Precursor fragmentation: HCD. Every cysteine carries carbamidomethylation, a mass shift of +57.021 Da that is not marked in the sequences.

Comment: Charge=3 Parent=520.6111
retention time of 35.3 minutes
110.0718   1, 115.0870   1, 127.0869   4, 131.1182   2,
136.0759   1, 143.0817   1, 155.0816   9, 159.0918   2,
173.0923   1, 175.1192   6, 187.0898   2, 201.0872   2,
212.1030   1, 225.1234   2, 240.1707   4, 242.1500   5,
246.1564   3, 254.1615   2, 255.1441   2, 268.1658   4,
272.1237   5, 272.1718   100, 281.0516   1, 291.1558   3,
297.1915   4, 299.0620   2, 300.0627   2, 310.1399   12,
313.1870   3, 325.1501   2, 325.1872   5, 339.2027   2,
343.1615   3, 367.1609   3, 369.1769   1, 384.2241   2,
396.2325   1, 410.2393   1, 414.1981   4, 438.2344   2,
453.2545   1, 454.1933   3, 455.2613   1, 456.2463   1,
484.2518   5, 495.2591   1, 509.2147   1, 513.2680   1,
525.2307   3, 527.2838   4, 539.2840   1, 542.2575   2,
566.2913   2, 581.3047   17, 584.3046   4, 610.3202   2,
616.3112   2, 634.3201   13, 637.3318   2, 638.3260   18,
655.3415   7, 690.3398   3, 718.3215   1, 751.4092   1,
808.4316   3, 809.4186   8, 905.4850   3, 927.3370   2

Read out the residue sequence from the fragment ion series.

The neutral mass of the precursor (m/z 520.6111, 3+) is 1558.811 Da.

The y ions, taken from the C-terminus, build up from water plus a proton (19.018):
y1 175.1192: +156.1014 = R
y2 272.1718: +97.0526 = P
y4 484.2518: +212.0800 = a mass that would fit D + P
y5 581.3047: +97.0529 = P
y6 638.3260: +57.0213 = G
y7 751.4092: +113.0832 = L/I
y8 808.4316: +57.0224 = G
y9 905.4850: +97.0534 = P
End of the y ladder to MH+: 654.33 = an unread stretch

b series read N-terminus first; origin at a proton (1.007):
b2 242.1500: +241.1427 = a mass that would fit L/I + Q
b3 313.1870: +71.0370 = A
b4 384.2241: +71.0371 = A
b5 513.2680: +129.0439 = E
b6 584.3046: +71.0366 = A
b7 655.3415: +71.0369 = A
b9 809.4186: +154.0771 = a mass that would fit G + P

Result: [gap 241.1427]AAEAAPGLGP[gap 212.0800]PR, incomplete where a mass is shown. Each L may be isoleucine.

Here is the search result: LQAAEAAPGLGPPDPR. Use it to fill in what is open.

- LQ: calculated 241.143, observed 241.1427
- PD: calculated 212.080, observed 212.0800
Total: 1558.810 Da calculated, 1558.811 Da from the precursor.

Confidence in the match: confident
Marked peaks: y1 175.1192 | y2 272.1718 | y4 484.2518 | y5 581.3047 | y5(2+) 291.1558 | y6 638.3260 | y7 751.4092 | y8 808.4316 | y9 905.4850 | b2 242.1500 | b3 313.1870 | b4 384.2241 | b5 513.2680 | b6 584.3046 | b7 655.3415 | b9 809.4186 | y2-18 254.1615 | y2-17 255.1441 | b2-17 225.1234 | b5-18 495.2591 | b6-18 566.2913 | b7-18 637.3318 | AA-28 internal 115.0870 | PG-28 internal 127.0869 | AA internal 143.0817 | PG internal 155.0816 | AE-28 internal 173.0923 | AE internal 201.0872 | PGL internal 268.1658 | AAE internal 272.1237 | PPD internal 310.1399 | PGLG internal 325.1872 | APGL internal 339.2027 | AAEA internal 343.1615 | GPPD internal 367.1609 | EAAP internal 369.1769